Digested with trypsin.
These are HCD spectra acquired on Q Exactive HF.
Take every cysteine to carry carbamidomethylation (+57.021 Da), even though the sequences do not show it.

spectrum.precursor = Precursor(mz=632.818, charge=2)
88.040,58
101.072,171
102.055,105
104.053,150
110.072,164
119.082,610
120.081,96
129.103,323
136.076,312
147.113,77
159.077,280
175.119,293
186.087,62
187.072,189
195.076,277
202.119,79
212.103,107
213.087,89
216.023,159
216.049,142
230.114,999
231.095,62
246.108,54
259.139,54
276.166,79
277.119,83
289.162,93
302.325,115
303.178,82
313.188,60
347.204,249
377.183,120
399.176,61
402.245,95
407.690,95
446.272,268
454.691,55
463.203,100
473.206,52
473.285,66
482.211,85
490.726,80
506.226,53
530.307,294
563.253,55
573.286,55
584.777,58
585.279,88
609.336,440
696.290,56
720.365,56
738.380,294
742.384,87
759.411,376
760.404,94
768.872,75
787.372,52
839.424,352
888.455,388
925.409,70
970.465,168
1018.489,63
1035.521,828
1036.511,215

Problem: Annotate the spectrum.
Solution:
175.119	y1 +R
289.162	y2 +N
402.245	y3 +L
473.285	y4 +A
530.307	y5 +G
759.411	y7 +QT
888.455	y8 +E
1035.521	y9 +F
230.114	b2 +TQ
377.183	b3 +F
506.226	b4 +E
742.384	y7-NH3
1018.489	y9-NH3
573.286	y10-H2O 2+
212.103	b2-H2O
213.087	b2-NH3
202.119	a2
101.072	Imm-Q
102.055	Imm-E
120.081	Imm-F

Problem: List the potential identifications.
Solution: TQFEQTGALNR
How sure: 0.99
Probably co-isolated: DAEKHDTQMTEYVATR, 3+, precursor 632.29. Ions: b2 187.072, y2 276.166, y3 347.204, y4 446.272, y5 609.336, y6 738.380, y7 839.424, b8 925.409, y8 970.465